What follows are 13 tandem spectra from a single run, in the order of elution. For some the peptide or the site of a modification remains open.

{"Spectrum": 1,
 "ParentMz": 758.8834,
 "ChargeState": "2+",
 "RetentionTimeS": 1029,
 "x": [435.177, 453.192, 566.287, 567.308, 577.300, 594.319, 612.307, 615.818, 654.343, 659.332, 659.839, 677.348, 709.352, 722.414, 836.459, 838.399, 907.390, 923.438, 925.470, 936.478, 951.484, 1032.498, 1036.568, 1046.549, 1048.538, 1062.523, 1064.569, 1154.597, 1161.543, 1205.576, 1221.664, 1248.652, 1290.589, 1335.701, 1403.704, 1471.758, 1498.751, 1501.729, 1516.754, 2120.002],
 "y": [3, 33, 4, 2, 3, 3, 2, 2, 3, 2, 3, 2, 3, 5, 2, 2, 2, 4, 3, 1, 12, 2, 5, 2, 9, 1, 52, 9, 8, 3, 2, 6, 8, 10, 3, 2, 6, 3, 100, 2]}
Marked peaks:
mz,ion
1516.754,prec
1064.569,b9
453.192,y4
951.484,b8
1335.701,b12
1161.543,y10
1290.589,y11
1248.652,b11
1036.568,a9
722.414,b6
923.438,y8
566.287,y5
594.319,b5
659.839,b12-17(2+)
435.177,y4-18
615.818,b11-18(2+)
836.459,b7
1046.549,b9-18
659.332,b12-18(2+)
Assignment: LLETHKNDIPSSY (0.99)
PTMs: none
Chemical formula: C67H105N17O23
Source protein: Exportin-2 (CSE1L, P55060)
Observed mass: 1515.752 Da

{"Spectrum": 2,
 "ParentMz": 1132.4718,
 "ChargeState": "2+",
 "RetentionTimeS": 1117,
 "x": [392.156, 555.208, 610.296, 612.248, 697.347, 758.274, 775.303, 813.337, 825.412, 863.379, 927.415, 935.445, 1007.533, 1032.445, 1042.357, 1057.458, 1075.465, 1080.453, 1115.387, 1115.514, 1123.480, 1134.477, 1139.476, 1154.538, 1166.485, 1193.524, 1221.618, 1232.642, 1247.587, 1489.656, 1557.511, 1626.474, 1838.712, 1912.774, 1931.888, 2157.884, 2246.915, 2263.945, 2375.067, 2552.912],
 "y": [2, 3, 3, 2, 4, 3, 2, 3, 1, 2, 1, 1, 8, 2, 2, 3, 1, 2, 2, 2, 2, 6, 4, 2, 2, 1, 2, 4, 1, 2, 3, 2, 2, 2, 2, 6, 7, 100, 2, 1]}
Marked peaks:
mz,ion
2263.945,prec
697.347,y7
555.208,b4
758.274,b6-17
1123.480,prec-18(2+)
392.156,b3
612.248,b5
1154.538,y11
775.303,b6
1489.656,y14
1075.465,y19(2+)
825.412,y8
935.445,y9-18
Assignment: NNYYGYGDYSNQQSGYGKVS (0.90)
PTMs: none
Chemical formula: C99H134N26O36
Source protein: Heterogeneous nuclear ribonucleoprotein D0 (HNRNPD, Q14103)
Observed mass: 2262.929 Da

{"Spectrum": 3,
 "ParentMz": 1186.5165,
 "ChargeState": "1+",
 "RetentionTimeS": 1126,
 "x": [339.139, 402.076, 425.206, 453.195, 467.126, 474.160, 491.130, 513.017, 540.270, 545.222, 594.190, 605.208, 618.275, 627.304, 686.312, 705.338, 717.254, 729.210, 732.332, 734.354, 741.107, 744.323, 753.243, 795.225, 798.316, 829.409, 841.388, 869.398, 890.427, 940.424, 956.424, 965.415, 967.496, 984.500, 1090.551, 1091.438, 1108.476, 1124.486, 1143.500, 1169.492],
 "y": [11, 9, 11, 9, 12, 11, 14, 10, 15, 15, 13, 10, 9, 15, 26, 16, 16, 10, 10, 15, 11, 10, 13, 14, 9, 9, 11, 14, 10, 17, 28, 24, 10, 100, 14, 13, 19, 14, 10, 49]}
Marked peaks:
mz,ion
1169.492,prec-17
956.424,y7
965.415,b8-17
705.338,b6
732.332,y5
Assignment: ETHSHIYNW (0.85)
PTMs: none
Chemical formula: C54H71N15O16
Source protein: Mitogen-activated protein kinase 6 (MAPK6, Q16659)
Observed mass: 1185.509 Da

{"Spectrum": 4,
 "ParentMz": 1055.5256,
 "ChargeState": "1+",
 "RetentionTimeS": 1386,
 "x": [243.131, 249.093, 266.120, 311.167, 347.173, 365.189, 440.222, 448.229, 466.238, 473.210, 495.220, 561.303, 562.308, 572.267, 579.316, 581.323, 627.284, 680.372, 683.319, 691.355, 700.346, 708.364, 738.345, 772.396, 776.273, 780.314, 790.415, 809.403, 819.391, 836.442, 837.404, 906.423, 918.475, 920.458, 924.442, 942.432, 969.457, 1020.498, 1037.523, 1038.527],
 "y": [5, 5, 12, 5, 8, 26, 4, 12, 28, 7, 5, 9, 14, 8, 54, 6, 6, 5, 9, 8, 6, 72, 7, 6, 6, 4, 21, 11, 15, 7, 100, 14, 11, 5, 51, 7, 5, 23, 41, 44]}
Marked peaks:
mz,ion
837.404,b7
708.364,b6
579.316,b5
924.442,b8
1038.527,prec-17
1037.523,prec-18
466.238,b4
365.189,b3
790.415,y7
819.391,b7-18
906.423,b8-18
562.308,b5-17
448.229,b4-18
266.120,b2
918.475,y8
809.403,a7
561.303,b5-18
691.355,y6
772.396,y7-18
680.372,a6
243.131,int. LE
Assignment: HQVTLEESL (0.99)
PTMs: none
Chemical formula: C45H74N12O17
Source protein: BMP-2-inducible protein kinase (BMP2K, Q9NSY1)
Observed mass: 1054.518 Da

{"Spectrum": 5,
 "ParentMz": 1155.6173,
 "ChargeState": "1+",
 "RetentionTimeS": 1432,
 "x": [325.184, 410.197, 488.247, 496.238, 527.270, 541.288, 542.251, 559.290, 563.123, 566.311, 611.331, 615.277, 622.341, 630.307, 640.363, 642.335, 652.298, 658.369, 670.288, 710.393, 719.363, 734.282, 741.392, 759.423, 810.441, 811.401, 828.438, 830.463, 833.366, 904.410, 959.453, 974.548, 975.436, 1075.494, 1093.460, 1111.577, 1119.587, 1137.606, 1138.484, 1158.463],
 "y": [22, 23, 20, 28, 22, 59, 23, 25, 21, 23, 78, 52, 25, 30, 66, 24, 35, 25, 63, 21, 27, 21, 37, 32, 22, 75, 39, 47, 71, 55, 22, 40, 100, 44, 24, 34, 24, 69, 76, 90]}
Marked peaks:
mz,ion
611.331,y5
1137.606,prec-18
640.363,b7-18
974.548,b10
828.438,b9-18
741.392,b8-18
759.423,b8
658.369,b7
527.270,b6-18
710.393,y6
Assignment: ASVSTVLTSKY (0.99)
PTMs: none
Chemical formula: C51H86N12O18
Source protein: Hemoglobin subunit alpha (HBA1, P69905)
Observed mass: 1154.610 Da
Probably mixed in: EESPVQYAAY, 1+, precursor 1156.51. Ions: y5 615.277, b6 670.288, b7 833.366, b9 975.436

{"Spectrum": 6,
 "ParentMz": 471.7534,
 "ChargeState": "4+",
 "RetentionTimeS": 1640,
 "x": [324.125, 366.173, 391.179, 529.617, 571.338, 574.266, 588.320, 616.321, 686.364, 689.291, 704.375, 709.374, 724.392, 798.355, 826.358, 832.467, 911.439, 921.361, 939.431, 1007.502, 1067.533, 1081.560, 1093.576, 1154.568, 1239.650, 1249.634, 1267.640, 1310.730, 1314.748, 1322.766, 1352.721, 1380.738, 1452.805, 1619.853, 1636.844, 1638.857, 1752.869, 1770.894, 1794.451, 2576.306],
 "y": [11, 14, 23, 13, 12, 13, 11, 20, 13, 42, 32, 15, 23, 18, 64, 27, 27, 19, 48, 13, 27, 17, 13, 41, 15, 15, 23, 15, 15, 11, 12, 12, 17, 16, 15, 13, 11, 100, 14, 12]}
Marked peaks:
mz,ion
1770.894,y15
939.431,b8
704.375,y6
911.439,a8
832.467,y7
724.392,y12(2+)
391.179,y3
1267.640,b11
1310.730,y11
1239.650,a11
1249.634,b11-18
366.173,int. HLD
574.266,b5
686.364,y6-18
1352.721,a12
1380.738,b12
324.125,int. GEH
1752.869,y15-18
Assignment: IGEHHLDHLKSLIKED (0.99)
PTMs: none
Chemical formula: C83H134N24O26
Source protein: Intron Large complex component GCFC2 (GCFC2, P16383)
Observed mass: 1882.984 Da

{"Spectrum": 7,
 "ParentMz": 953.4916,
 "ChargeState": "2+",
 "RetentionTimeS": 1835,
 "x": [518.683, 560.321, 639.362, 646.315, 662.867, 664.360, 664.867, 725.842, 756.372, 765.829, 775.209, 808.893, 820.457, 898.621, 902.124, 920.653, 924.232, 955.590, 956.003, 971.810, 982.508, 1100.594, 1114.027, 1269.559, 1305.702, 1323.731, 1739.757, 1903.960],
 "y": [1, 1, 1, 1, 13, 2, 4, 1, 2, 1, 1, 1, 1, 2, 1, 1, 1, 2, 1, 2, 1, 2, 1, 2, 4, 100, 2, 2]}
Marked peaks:
mz,ion
1323.731,b13
1305.702,b13-18
Assignment: [Gln->pyro-Glu]-QDGSVLKVTNKGLASYKD (0.35); or PNIDREKAM[Oxidation]SRPILYS (0.25)
Observed mass: 1904.969 Da

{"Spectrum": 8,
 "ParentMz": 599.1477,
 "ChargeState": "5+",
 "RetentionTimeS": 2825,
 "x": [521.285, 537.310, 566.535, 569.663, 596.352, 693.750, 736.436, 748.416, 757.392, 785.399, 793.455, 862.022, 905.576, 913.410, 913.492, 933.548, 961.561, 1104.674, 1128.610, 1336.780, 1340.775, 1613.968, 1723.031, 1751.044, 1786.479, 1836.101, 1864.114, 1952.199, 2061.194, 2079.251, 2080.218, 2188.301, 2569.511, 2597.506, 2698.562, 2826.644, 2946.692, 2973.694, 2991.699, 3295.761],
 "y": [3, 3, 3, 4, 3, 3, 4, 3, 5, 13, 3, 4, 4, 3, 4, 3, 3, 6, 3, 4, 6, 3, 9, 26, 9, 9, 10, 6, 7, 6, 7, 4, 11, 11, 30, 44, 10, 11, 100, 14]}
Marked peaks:
mz,ion
2991.699,prec
2826.644,b23
2698.562,b22
1751.044,b14
785.399,y6
2597.506,b21
2569.511,a21
1864.114,b15
1836.101,a15
1723.031,a14
2061.194,b17-18
1340.775,b22-18(2+)
2079.251,b17
736.436,b18(3+)
913.492,y7
1613.968,b13
1128.610,y9
693.750,b17(3+)
521.285,y8(2+)
Assignment: RRAKFKFPGRQKIHISKKWGFTKF (0.90)
PTMs: none
Chemical formula: C143H223N43O28
Observed mass: 2990.702 Da

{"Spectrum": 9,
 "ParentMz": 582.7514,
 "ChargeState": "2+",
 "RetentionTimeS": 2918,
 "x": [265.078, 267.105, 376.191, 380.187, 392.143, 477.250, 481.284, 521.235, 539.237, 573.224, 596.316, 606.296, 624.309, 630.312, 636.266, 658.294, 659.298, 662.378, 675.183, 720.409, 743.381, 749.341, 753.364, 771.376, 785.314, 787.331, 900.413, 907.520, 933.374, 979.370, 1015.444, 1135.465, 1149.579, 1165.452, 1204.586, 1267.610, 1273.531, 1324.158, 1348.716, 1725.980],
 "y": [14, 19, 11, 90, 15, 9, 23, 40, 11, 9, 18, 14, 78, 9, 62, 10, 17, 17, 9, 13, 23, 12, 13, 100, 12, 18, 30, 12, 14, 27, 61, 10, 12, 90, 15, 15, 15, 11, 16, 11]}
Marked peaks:
mz,ion
771.376,b6
380.187,b3
624.309,b5
636.266,int. PFFED
1015.444,b8
521.235,int. PFFE
900.413,b7
743.381,a6
267.105,b2
596.316,a5
392.143,int. FED
265.078,y2
606.296,b5-18
753.364,b6-18
785.314,y6
477.250,b4
Assignment: EHIPFFEDM (0.99)
PTMs: none
Chemical formula: C54H73N11O16S
Source protein: Serine incorporator 5 (SERINC5, Q86VE9)
Observed mass: 1163.488 Da

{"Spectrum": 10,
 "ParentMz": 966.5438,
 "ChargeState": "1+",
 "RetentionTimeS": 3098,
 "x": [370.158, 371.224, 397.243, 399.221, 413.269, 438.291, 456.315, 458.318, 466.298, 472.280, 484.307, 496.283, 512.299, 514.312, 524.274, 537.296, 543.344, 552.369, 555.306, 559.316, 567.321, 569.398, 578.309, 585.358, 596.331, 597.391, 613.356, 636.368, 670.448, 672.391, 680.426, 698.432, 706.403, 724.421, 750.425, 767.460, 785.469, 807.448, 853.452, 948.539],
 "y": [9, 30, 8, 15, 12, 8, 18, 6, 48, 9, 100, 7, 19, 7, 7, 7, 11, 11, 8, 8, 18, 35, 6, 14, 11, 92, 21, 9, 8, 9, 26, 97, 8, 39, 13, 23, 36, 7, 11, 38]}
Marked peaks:
mz,ion
484.307,b4
698.432,b6
597.391,b5
466.298,b4-18
724.421,y6
948.539,prec-18
785.469,b7
569.398,a5
371.224,b3
680.426,b6-18
767.460,b7-18
456.315,a4
853.452,y7
596.331,y5
370.158,y3
670.448,a6
706.403,y6-18
578.309,y5-18
Assignment: IEKLLTSY (0.98)
PTMs: none
Chemical formula: C45H75N9O14
Source protein: Cold shock domain-containing protein E1 (CSDE1, O75534)
Observed mass: 965.537 Da

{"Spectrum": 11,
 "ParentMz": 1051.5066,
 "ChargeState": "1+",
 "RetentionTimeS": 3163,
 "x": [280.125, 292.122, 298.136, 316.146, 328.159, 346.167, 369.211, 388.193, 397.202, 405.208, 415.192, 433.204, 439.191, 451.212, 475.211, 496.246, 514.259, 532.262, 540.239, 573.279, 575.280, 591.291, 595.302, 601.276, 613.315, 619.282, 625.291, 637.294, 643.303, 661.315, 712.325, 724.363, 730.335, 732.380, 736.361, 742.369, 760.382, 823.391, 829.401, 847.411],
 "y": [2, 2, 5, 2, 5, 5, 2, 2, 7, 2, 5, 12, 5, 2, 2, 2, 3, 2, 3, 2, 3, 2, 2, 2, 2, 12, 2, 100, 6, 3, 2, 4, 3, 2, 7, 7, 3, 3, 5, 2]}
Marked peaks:
mz,ion
637.294,y5
433.204,int. PTFS
619.282,y5-18
397.202,b4-18
736.361,y6
742.369,b7-18
346.167,int. PTF
328.159,int. PTF-18
439.191,y3
829.401,b8-18
540.239,y4
760.382,b7
823.391,y7
847.411,b8
595.302,b6-18
613.315,b6
292.122,y2
316.146,b3
732.380,a7
Assignment: EVSVPTFSW (0.99)
PTMs: none
Chemical formula: C50H70N10O15
Source protein: Acyl-CoA 6-desaturase (FADS2, O95864)
Observed mass: 1050.499 Da

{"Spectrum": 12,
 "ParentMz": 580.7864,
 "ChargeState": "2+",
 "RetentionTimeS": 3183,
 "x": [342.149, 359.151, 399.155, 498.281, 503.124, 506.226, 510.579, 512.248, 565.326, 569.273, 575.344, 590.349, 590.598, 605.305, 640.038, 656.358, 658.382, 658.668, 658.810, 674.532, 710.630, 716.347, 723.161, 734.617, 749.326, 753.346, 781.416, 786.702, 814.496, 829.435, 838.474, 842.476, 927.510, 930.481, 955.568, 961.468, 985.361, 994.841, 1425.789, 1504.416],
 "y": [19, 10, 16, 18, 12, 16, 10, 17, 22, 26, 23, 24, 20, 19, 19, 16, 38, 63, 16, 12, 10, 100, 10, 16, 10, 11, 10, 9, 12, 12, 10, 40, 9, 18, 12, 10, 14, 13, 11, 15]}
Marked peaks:
mz,ion
716.347,y5
569.273,y4
342.149,y2
930.481,y7
829.435,y6
Assignment: ETTLFNIHW (0.99)
PTMs: none
Chemical formula: C55H77N13O15
Source protein: Lysine-specific demethylase 3B (KDM3B, Q7LBC6)
Observed mass: 1159.558 Da

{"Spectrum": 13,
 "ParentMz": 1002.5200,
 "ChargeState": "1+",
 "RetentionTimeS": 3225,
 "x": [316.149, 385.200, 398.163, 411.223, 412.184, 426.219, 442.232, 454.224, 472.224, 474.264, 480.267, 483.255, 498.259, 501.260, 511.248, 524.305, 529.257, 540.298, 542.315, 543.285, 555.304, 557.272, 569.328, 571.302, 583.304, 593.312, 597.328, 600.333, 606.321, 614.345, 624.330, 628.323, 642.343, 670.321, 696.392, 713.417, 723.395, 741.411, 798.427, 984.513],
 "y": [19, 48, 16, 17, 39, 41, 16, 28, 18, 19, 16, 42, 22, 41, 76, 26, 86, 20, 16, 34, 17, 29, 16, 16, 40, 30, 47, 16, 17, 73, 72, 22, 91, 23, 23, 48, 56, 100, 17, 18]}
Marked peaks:
mz,ion
741.411,b8
642.343,b7
529.257,b6
511.248,b6-18
614.345,a7
624.330,b7-18
723.395,b8-18
713.417,a8
385.200,int. LDGV
501.260,a6
412.184,b5-18
474.264,y4
316.149,int. SLD
984.513,prec-18
798.427,b9
Assignment: GSLDGVLVGW (0.90)
PTMs: none
Chemical formula: C46H71N11O14
Source protein: Sphingomyelin phosphodiesterase 4 (SMPD4, Q9NXE4)
Observed mass: 1001.513 Da

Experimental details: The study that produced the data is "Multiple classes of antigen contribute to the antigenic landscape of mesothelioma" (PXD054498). Species: Homo sapiens. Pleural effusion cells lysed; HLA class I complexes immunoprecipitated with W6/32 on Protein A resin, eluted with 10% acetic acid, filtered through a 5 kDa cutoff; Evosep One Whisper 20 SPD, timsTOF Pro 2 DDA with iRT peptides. Digestion: none; peptides measured without protease treatment. Instrument: Bruker Daltonics timsTOF series.